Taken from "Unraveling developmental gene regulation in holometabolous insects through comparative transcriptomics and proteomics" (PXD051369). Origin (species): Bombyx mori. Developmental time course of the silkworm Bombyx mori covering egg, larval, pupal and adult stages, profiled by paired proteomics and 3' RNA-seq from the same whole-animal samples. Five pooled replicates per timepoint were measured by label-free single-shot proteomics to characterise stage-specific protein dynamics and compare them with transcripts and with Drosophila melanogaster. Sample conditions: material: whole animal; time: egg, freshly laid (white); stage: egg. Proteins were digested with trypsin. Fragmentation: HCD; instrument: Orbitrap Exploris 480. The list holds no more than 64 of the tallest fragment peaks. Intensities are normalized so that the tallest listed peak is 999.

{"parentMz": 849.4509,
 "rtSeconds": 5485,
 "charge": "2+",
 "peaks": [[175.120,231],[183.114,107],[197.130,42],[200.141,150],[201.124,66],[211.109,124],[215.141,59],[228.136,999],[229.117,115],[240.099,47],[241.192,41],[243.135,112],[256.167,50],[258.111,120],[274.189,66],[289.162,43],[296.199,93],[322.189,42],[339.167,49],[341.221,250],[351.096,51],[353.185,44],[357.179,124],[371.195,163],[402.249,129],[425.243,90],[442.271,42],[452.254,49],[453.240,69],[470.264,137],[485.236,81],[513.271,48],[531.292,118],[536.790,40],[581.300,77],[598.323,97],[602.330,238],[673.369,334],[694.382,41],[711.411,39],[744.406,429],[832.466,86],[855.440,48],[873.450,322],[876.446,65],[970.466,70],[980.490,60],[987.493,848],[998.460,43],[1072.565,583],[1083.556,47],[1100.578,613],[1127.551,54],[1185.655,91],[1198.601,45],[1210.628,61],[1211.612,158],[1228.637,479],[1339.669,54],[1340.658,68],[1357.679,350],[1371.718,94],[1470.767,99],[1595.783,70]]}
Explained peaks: y1+ +R at 175.120, y2+ +V at 274.189, y3+ +Q at 402.249, y4+ +E at 531.292, y5+ +A at 602.330, y6+ +A at 673.369, y7+ +A at 744.406, y8+ +E at 873.450, y9+ +N at 987.493, y10+ +L at 1100.578, y11+ +Q at 1228.637, y12+ +E at 1357.679, y13+ +L at 1470.767, b2+ +LN at 228.136, b3+ +L at 341.221, b4+ +E at 470.264, b5+ +Q at 598.323, b6+ +L at 711.411, y8-H2O+ at 855.440, y9-NH3+ at 970.466, y10-NH3+ at 1083.556, y11-H2O+ at 1210.628, y11-NH3+ at 1211.612, y12-H2O+ at 1339.669, y12-NH3+ at 1340.658, b2-NH3+ at 211.109, b4-H2O+ at 452.254, b4-NH3+ at 453.240, b5-NH3+ at 581.300, b6-NH3+ at 694.382, a2+ at 200.141, a4+ at 442.271, int. LE-CO at 215.141, int. EQ-H2O at 240.099, int. LE at 243.135, int. EQ at 258.111, int. NLE-H2O at 339.167, int. LEQ-H2O at 353.185, int. NLE at 357.179, int. LEQ at 371.195, int. NLEQ at 485.236
Assignment: LNLEQLNEAAAEQVR
Estimated probability: 99%
Modifications: none
Chemical formula: C71H120N22O26
Monoisotopic mass: 1696.8744 Da
Precursor error: +7.6 ppm
Explained intensity: 79%
Bonds covered: 13 of 14
Residues whose order the peaks leave open: L1-N2